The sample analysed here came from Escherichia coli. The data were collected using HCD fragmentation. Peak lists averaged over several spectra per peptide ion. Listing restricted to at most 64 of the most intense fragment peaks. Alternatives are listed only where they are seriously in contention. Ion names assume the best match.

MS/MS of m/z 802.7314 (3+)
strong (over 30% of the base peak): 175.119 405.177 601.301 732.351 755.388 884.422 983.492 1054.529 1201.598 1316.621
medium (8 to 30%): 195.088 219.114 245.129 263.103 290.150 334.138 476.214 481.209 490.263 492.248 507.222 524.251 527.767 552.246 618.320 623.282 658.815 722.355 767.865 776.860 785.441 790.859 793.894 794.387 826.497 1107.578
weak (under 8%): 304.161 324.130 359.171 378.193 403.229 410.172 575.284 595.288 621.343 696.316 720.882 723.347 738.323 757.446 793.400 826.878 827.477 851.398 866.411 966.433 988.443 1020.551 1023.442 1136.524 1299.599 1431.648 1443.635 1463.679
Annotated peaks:
| m/z | ion |
|---|---|
| 175.12 | y1 |
| 826.50 | y8 |
| 1020.55 | y10 |
| 1107.58 | y11 |
| 720.88 | y14(2+) |
| 195.09 | b2 |
| 324.13 | b3 |
| 738.32 | b7 |
| 851.40 | b8 |
| 966.43 | b9 |
| 1023.44 | b10 |
| 1136.52 | b11 |
| 1299.60 | b12 |
| 1443.64 | b14 |
| 722.36 | b14(2+) |
| 790.86 | b15(2+) |
| 866.41 | b17-NH3(2+) |
Leading candidate: HGETQANIDGLYSGHAPTPLTAR (high, 90%)
Mods: none
Calculated mass: 2405.1724 Da
Backbone bonds with an ion: 12 of 22
Order taken from the database: H1-G2, T4-N7, A16-A22